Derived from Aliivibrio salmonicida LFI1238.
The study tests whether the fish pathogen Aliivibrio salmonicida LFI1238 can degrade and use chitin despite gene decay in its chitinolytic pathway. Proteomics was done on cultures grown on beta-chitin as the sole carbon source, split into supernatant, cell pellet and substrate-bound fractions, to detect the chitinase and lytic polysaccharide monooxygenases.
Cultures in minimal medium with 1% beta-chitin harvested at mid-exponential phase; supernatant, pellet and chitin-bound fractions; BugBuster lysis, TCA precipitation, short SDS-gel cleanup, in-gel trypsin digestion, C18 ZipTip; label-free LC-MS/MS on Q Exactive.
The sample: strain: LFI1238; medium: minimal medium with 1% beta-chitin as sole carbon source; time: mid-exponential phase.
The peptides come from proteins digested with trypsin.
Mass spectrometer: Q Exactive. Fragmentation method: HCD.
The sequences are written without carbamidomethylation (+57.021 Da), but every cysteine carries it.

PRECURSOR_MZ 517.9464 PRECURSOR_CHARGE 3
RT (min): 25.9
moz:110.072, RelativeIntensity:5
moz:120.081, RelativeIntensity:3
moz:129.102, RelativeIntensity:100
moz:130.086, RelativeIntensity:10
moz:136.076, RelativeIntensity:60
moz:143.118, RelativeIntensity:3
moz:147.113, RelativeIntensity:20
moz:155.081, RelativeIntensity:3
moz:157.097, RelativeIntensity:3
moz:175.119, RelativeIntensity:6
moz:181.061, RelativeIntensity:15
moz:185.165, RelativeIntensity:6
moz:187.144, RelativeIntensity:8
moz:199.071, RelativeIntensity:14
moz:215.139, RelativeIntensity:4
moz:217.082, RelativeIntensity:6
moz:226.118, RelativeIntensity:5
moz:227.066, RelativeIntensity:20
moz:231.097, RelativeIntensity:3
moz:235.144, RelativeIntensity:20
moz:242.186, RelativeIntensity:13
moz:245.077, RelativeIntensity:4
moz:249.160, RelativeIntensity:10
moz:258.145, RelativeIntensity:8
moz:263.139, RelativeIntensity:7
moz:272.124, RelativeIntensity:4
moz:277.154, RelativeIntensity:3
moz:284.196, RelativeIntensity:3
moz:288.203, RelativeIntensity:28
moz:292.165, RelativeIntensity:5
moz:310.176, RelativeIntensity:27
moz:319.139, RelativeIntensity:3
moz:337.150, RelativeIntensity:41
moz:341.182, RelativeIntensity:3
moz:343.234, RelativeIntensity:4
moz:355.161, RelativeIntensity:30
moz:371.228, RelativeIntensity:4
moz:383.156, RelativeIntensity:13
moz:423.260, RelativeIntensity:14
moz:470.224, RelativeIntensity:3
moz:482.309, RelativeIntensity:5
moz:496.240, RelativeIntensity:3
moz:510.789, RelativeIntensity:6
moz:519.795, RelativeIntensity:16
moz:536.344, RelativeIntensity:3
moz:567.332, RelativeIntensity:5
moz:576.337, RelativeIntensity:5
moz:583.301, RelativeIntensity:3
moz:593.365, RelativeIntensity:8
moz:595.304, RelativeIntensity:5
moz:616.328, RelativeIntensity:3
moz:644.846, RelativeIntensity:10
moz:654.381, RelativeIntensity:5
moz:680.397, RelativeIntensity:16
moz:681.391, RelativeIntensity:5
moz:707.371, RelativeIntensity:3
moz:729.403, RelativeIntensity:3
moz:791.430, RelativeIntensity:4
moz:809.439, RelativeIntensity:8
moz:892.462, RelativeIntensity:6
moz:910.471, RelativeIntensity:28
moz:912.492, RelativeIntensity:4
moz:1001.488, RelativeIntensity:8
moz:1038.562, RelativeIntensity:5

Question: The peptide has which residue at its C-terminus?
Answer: Lysine [K].

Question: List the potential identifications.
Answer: EDGVIKTESGLLYK, probability 99%

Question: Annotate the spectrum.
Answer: 129.102 [y1-H2O] | 136.076 [immonium Y] | 310.176 [y2] | 147.113 [y1] | 227.066 [b2-H2O] | 519.795 [y9++] | 680.397 [y6] | 423.260 [y3] | 383.156 [b4-H2O] | 242.186 [int. IK] | 130.086 [y1-NH3] | 249.160 [int. LY-CO] | 258.145 [int. SGL] | 593.365 [y5] | 809.439 [y7] | 217.082 [a2] | 510.789 [y9-H2O++] | 567.332 [y10-H2O++] | 576.337 [y10++] | 292.165 [y2-H2O] | 654.381 [y12++] | 245.077 [b2] | 371.228 [int. SGLL] | 791.430 [y7-H2O] | 272.124 [int. DGV] | 343.234 [int. IKT] | 157.097 [int. GV] | 536.344 [y4] | 496.240 [b5-H2O] | 284.196 [int. GLL] | 231.097 [int. TE] | 277.154 [int. LY]

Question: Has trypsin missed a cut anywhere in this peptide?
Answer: 1 in total, after K6.

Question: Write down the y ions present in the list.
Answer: y1, y2, y3, y4, y5, y6, y7, y9, y10 and y12.

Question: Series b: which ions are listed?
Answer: b2.